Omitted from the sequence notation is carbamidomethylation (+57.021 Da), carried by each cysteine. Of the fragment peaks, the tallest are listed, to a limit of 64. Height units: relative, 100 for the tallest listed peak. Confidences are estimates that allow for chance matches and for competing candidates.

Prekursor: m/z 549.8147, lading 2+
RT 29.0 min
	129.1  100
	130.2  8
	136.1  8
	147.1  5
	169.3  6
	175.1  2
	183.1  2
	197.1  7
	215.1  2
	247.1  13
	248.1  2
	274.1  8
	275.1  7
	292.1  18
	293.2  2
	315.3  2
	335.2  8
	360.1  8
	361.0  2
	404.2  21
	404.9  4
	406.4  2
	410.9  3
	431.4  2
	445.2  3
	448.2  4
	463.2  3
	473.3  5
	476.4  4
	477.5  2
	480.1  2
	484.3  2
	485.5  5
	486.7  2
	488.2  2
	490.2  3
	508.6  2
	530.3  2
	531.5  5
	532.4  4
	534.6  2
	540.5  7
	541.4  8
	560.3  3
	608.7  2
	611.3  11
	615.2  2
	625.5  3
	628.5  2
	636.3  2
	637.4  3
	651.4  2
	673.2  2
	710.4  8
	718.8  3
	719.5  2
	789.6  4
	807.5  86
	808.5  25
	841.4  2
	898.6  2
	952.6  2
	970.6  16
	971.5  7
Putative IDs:
  KYPVYLSTK | 99%
Formula: C53H83N11O14
Calculated mass: 1097.6121 Da
Mass error: +2.5 ppm
Intensity explained: 66%
Organism: Methylorubrum extorquens
Residues whose order the peaks leave open: none
Identified fragments:
y1-H2O	129.1
imm. Y	136.1
y1	147.1
y2	248.1
b2-H2O	274.1
b2	292.1
y3	335.2
y7²⁺	404.2
y4	448.2
b4	488.2
y5	611.3
b5	651.4
y6	710.4
y7	807.5
y7 M+1	808.5
y8	970.6
y8 M+1	971.5

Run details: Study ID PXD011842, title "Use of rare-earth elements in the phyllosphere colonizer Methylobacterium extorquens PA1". The sample was obtained from Methylorubrum extorquens PA1. The digestion used trypsin. Spectra were acquired by HCD fragmentation; the instrument was Orbitrap Fusion. Fragment tolerance: 0.5 m/z.